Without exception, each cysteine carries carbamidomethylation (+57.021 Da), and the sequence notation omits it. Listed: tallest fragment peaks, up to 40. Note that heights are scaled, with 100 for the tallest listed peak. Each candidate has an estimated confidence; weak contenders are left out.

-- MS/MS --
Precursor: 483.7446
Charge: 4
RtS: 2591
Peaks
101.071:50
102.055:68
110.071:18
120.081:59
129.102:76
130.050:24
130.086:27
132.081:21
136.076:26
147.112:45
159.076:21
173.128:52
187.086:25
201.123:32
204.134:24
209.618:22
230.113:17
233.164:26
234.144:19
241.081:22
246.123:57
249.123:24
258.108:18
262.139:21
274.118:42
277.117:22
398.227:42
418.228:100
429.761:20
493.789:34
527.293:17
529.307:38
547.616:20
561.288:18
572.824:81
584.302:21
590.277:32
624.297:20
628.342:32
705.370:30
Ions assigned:
ion	m/z
immonium Q	101.07
immonium E	102.06
y1-H2O	129.10
y1-NH3	130.09
y1	147.11
a2	246.12
y2	262.14
b2	274.12
y7++	429.76
y8++	493.79
y9++	529.31
y10++	572.82
y11-NH3++	628.34
Assignment: SWQEEQSAQAQRLKDK
ID confidence: highly likely
Modifications: none; Calculated mass: 1930.9497 Da; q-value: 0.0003; Protein: Calcium-binding and coiled-coil domain-containing protein 1 (CALCOCO1, Q9P1Z2); Position in protein: 305-320; Protein's organism: Homo sapiens; Order not fixed by the main ion series: S1-W2, Q3-Q6, A10-K14

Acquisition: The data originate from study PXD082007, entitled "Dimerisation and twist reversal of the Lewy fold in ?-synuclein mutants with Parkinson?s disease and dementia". The sample is from Homo sapiens. Recorded for this sample: material: brain; extract: sarkosyl-insoluble fraction; method: label-free LC-MS/MS, Q Exactive Plus. Digestion: trypsin. Fragmentation mode: HCD.